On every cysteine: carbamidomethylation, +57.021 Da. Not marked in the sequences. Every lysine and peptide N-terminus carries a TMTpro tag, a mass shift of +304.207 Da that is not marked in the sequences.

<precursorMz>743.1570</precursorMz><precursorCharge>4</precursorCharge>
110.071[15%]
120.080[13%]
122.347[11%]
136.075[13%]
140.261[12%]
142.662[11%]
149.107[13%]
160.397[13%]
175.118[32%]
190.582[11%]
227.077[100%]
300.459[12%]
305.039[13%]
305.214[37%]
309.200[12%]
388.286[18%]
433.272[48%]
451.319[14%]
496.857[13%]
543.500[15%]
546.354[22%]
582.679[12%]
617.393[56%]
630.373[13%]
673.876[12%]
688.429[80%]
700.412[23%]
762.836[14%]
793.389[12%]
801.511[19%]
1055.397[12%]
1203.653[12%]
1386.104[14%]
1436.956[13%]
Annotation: 175.118 is y1, 433.272 is b1, 546.354 is b2, 617.393 is b3, 688.429 is b4, 801.511 is b5, 120.080 is immonium F, 305.214 is tag ion
Candidate: QLAALLGGTAKPEESFDETLDR
Assignment confidence: very likely
Runners-up: none close
Mods: only the fixed ones
Elemental formula: C118[13C]14H215N29[15N]4O43
Error: -0.5 ppm
Share of listed intensity explained: 42%
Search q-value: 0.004
Observed mass: 2968.599 Da
Residues whose order the peaks leave open: L6-D21

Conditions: Digestion was done with trypsin. Spectrometer: Orbitrap Exploris 480. Fragments with a clear isotope pattern were recalculated as singly charged ions.